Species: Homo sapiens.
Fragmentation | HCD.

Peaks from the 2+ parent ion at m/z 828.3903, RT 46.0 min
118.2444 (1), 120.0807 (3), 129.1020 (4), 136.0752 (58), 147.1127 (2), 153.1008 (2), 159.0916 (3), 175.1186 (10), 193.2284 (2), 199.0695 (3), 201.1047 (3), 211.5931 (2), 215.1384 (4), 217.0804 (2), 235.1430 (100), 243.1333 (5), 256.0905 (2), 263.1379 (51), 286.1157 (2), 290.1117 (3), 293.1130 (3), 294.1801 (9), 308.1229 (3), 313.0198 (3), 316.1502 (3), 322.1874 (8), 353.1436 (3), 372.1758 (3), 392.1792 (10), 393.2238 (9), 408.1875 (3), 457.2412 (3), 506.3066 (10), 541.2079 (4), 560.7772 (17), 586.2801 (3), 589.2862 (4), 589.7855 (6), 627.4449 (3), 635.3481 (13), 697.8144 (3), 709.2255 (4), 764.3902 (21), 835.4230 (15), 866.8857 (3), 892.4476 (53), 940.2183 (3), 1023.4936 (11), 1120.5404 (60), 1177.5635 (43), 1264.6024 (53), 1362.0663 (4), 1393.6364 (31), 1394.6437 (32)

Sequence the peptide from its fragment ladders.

Converting the precursor at m/z 828.3903 (2+) to neutral mass gives 1654.766 Da.

y series, read from the C-terminus, starting from water plus a proton (19.018):
y1 175.1186: +156.1008 = R
y2 322.1874: +147.0688 = F
y3 393.2238: +71.0364 = A
y4 506.3066: +113.0828 = L/I
y5 635.3481: +129.0415 = E
y6 764.3902: +129.0421 = E
y7 835.4230: +71.0328 = A
y8 892.4476: +57.0246 = G
y9 1023.4936: +131.0460 = M
y10 1120.5404: +97.0468 = P
y11 1177.5635: +57.0231 = G
y12 1264.6024: +87.0389 = S
y13 1393.6364: +129.0340 = E
Beyond the last y ion, up to the whole peptide (MH+): 262.14 = a gap that may be V + Y (this step gives no order)

b ladder as read from the N-terminus, with a proton (1.007) as the base:
b2 263.1379: +262.1306 = a gap that may be V + Y (this step gives no order)
b3 392.1792: +129.0413 = E

The steps fix [262.1306 Da]ESGPMGAEELAFR, where a mass stands for residues that they leave open. Each L may be isoleucine.

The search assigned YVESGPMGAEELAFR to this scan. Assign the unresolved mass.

The gap of 262.1306 is YV, calculated 262.132.
Calculated mass 1654.766 Da; observed 1654.766 Da.

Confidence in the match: firm, 99%
Interpreted peaks: 175.1186 (y1), 322.1874 (y2), 393.2238 (y3), 506.3066 (y4), 635.3481 (y5), 764.3902 (y6), 835.4230 (y7), 892.4476 (y8), 1023.4936 (y9), 1120.5404 (y10), 560.7772 (y10^2), 1177.5635 (y11), 589.2862 (y11^2), 1264.6024 (y12), 1393.6364 (y13), 263.1379 (b2), 392.1792 (b3), 235.1430 (a2), 199.0695 (ES-18 internal), 215.1384 (EL-28 internal), 217.0804 (ES internal), 243.1333 (EL internal), 316.1502 (VES internal), 372.1758 (EEL internal), 120.0807 (F immonium), 136.0752 (Y immonium), 589.7855 (y11^2 iso1), 1394.6437 (y13 iso1)